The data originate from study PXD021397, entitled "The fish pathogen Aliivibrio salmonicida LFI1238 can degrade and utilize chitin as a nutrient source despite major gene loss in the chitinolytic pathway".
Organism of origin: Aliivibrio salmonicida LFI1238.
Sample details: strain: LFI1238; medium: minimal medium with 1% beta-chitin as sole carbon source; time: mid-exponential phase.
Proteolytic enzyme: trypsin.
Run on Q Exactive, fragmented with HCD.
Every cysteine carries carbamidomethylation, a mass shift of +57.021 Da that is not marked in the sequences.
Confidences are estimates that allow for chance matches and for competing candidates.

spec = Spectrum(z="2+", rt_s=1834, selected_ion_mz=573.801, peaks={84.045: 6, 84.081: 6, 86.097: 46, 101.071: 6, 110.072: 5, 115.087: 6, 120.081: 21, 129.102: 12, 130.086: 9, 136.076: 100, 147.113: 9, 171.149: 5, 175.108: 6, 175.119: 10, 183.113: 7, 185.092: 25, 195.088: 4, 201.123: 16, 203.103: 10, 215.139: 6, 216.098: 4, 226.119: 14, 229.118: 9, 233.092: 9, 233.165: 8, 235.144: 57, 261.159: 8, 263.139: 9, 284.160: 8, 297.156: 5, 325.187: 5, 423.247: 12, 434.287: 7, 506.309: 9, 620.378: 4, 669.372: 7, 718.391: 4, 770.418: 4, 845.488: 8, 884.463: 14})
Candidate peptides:
1. YVNTYFLAR, 99%
Mods: none
Formula: C55H79N13O14
Bonds covered: 5 of 8
Explained peaks: 86.097 = Imm-L/I, 120.081 = Imm-F, 136.076 = Imm-Y, 175.119 = y1, 216.098 = int(NT), 233.165 = int(FL-CO), 235.144 = a2, 261.159 = int(FL), 263.139 = b2, 506.309 = y4, 669.372 = y5, 770.418 = y6, 884.463 = y7